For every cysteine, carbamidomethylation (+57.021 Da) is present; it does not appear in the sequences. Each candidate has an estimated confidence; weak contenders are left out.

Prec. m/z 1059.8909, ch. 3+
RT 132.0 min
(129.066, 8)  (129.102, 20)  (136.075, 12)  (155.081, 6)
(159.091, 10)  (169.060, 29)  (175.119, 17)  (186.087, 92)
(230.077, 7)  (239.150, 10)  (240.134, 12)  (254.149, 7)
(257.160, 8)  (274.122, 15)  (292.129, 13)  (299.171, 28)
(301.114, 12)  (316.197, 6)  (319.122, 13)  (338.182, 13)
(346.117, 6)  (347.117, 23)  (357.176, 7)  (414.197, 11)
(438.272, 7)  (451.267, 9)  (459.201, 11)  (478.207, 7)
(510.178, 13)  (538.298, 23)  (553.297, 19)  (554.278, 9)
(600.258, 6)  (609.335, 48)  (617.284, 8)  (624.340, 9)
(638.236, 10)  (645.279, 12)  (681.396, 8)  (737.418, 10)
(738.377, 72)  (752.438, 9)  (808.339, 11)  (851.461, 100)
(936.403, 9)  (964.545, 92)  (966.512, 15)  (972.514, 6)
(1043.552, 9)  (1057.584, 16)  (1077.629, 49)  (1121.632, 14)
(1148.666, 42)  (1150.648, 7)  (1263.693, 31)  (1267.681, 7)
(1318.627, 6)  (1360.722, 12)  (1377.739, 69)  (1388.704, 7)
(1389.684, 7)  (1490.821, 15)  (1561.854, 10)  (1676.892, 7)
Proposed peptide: GQICWYQKPGIGLDAINDALLLEASIYR
How sure: good
Elemental formula: C144H225N37O42S; Theoretical neutral mass: 3176.6329 Da; Precursor mass error: +5.7 ppm; Source protein: Farnesyl pyrophosphate synthase (Fdps, Q920E5); Residues: 114-141; Order taken from the database: G1-Q2, P9-L13
Interpreted peaks: 136.075 imm(Y); 155.081 internal PG; 159.091 imm(W); 169.060 b2-NH3+; 175.119 y1+; 186.087 b2+; 230.077 internal ND; 257.160 internal QK; 274.122 internal IC; 292.129 internal YQ; 299.171 b3+; 301.114 internal NDA; 319.122 internal CW-CO; 338.182 y2+; 347.117 internal CW; 357.176 internal GLDA; 414.197 internal DAIN; 438.272 internal PGIGL; 451.267 y3+; 459.201 b4+; 478.207 internal WYQ; 510.178 internal CWY; 538.298 y4+; 553.297 internal PGIGLD; 609.335 y5+; 617.284 a5+; 638.236 internal CWYQ; 645.279 b5+; 738.377 y6+; 808.339 b6+; 851.461 y7+; 936.403 b7+; 964.545 y8+; 1057.584 y20++; 1077.629 y9+; 1121.632 y21++; 1148.666 y10+; 1263.693 y11+; 1377.739 y12+; 1490.821 y13+; 1561.854 y14+; 1676.892 y15+

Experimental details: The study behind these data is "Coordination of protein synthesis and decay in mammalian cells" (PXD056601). Species of origin: Mus musculus. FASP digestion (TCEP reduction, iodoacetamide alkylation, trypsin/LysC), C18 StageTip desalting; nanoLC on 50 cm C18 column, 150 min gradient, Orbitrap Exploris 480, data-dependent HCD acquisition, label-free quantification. Digestion of the proteins employed trypsin. Fragmentation by HCD; spectra measured on Orbitrap Exploris 480.